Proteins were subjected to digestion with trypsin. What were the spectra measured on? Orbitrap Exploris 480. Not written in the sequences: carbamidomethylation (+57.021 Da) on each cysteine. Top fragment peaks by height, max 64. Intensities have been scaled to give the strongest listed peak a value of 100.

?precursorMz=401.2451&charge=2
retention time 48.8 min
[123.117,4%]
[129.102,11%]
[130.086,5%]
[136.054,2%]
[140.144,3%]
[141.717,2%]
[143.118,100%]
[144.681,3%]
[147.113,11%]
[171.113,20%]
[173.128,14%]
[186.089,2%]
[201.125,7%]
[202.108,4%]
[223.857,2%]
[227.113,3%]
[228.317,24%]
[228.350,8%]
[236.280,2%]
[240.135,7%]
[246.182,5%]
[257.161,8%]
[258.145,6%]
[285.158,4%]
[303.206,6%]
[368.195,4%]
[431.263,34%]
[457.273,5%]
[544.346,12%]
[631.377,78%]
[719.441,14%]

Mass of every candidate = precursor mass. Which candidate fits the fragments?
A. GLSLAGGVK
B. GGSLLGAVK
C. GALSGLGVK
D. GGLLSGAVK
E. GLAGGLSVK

Option A: GLSLAGGVK. Count of matched b and y ions: 8 for A, 2 for B, 3 for C, 2 for D and 4 for E.

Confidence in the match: 99%
Interpreted peaks: {"129.102": "y1-H2O", "130.086": "y1-NH3", "143.118": "a2", "147.113": "y1", "171.113": "b2", "173.128": "internal-LS-CO", "186.089": "internal-AGG", "201.125": "internal-LS", "240.135": "b3-H2O", "246.182": "y2", "258.145": "b3", "285.158": "internal-AGGV", "303.206": "y3", "431.263": "y5", "544.346": "y6", "631.377": "y7"}